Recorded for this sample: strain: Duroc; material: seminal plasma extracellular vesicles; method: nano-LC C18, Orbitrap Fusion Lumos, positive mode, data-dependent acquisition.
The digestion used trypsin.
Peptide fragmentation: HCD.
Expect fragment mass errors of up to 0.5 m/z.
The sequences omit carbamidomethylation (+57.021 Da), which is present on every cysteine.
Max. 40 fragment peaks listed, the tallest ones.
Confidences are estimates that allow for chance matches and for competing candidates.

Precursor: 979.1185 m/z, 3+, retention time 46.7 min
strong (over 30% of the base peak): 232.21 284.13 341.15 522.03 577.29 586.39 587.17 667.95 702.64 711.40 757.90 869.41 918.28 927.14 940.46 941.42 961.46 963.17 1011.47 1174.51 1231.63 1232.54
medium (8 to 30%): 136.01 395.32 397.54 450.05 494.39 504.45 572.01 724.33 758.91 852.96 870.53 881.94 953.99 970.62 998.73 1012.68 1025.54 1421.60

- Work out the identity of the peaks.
  232.21 y_2+; 395.32 y_3+; 494.39 y_4+; 869.41 y_7+; 940.46 y_8+; 1011.47 y_9+; 1174.51 y_10+; 1231.63 y_11+; 757.90 y_14++; 927.14 y_26+++; 724.33 b_6+; 450.05 b_8++; 522.03 b_10++; 586.39 b_11++; 667.95 b_12++; 1421.60 b_13+; 711.40 b_13++; 852.96 b_16++; 963.17 b_18++; 998.73 b_19++; 953.99 b_18-H2O++; 136.01 Imm-Y; 870.53 y_7+ 13C; 1232.54 y_11+ 13C

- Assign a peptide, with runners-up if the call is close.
  RLSTEHSSGSEYSPADGYAAFNNVYGR - 0.99

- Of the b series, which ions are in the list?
  b6, b8, b10, b11, b12, b13, b16, b18 and b19.

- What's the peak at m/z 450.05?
  The peak at m/z 450.05 belongs to b_8++, i.e. the first 8 residues (RLSTEHSS), charge 2+.

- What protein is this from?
  Epidermal growth factor receptor kinase substrate 8 (EPS8, A0A4X1V8B5), residues 490 to 516 (shared; other genes: 1).

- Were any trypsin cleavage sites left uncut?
  The chain stayed uncut after R1, which makes 1.